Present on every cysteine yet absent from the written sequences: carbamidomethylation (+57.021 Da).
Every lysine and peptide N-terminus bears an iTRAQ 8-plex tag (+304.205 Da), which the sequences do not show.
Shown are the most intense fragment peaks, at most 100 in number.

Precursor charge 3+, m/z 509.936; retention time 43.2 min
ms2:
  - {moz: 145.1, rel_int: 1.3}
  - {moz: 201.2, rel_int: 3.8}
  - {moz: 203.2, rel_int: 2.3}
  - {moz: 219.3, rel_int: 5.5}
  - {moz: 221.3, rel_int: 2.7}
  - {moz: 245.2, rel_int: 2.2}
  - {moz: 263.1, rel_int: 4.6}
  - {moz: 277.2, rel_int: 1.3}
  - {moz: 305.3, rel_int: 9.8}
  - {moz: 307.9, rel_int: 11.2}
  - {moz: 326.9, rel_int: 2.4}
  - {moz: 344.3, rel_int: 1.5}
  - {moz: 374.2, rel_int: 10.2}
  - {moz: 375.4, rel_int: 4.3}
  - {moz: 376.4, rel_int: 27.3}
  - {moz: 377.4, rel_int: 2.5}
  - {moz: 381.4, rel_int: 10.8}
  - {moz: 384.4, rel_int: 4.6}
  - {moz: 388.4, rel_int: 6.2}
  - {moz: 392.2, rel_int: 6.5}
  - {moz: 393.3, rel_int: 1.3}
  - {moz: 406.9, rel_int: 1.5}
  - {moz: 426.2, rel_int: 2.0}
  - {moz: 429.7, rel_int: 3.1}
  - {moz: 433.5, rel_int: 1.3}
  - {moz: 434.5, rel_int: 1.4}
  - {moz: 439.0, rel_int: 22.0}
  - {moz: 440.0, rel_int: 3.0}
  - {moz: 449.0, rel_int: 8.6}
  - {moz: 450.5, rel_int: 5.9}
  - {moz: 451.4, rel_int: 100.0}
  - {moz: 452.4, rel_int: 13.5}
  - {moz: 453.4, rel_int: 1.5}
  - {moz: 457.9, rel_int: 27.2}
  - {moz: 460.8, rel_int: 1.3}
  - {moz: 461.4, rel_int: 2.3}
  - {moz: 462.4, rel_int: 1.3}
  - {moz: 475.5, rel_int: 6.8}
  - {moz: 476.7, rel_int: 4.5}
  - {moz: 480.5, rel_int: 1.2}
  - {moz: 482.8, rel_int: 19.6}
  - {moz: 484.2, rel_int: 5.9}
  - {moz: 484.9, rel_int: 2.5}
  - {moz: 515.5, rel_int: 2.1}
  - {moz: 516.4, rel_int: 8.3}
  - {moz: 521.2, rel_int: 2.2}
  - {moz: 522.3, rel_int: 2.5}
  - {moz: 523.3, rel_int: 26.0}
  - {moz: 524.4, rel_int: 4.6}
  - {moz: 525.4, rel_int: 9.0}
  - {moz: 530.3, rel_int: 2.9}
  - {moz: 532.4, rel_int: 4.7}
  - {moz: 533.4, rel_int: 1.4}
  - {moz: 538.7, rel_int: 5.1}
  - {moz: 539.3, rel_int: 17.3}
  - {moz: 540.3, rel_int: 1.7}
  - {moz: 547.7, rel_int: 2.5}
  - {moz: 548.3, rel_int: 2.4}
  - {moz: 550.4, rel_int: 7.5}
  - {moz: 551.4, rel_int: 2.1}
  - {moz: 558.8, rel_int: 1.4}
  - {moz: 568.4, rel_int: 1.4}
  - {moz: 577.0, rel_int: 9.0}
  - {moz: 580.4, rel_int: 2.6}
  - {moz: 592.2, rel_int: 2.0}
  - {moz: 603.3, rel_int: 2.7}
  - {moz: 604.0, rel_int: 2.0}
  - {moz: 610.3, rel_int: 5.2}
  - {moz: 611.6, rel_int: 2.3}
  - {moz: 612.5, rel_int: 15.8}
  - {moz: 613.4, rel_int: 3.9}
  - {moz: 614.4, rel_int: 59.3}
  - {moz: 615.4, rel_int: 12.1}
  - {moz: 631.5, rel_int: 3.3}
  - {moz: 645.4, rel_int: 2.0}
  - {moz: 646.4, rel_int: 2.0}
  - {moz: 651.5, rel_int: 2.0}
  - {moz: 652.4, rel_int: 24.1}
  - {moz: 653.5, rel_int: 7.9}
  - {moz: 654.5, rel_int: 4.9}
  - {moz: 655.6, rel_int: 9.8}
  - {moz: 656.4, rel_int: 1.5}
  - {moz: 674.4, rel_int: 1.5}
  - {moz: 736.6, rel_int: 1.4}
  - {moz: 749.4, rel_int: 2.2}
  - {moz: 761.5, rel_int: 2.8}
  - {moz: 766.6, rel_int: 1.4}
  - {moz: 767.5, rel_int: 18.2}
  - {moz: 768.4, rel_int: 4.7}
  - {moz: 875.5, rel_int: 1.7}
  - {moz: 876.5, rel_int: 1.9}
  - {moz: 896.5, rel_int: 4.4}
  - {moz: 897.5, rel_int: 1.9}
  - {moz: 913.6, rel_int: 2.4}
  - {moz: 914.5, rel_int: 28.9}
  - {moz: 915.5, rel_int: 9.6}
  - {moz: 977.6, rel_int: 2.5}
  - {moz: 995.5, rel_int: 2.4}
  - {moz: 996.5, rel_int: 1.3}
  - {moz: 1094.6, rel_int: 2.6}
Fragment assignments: 451.4 y1 | 614.4 y2 | 307.9 y2 2+ | 761.5 y3 | 381.4 y3 2+ | 876.5 y4 | 439.0 y4 2+ | 577.0 y6 2+ | 376.4 b1 | 523.3 b2 | 652.4 b3 | 767.5 b4 | 384.4 b4 2+ | 914.5 b5 | 457.9 b5 2+ | 539.3 b6 2+ | 749.4 b4-H2O | 896.5 b5-H2O | 449.0 b5-H2O 2+ | 377.4 b1 M+1 | 452.4 y1 M+1 | 524.4 b2 M+1 | 615.4 y2 M+1 | 653.5 b3 M+1 | 768.4 b4 M+1 | 897.5 b5-H2O M+1 | 915.5 b5 M+1
What it could be:
1. AFEDM(+15.99)YK, almost certain, 99%
Molecular formula: C55[13C]14H106N14[15N]2O20S; Matched intensity: 63%; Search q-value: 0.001; Protein: Tudor domain-containing protein 7 (Tdrd7, Q9R1R4); Order not fixed by the main ion series: none

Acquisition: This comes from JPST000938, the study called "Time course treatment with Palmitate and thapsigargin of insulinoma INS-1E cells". The material is from Rattus rattus. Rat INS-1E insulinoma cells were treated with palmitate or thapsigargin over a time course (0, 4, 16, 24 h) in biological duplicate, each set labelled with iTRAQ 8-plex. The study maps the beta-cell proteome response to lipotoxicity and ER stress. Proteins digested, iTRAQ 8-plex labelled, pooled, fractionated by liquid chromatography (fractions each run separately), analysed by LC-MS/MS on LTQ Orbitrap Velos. Sample details: material: INS-1E insulinoma cells; strain: INS-1E. Proteins were digested with trypsin. Spectra were recorded on LTQ Orbitrap Velos using CID fragmentation. MS2 resolution: low (0.5 m/z tolerance).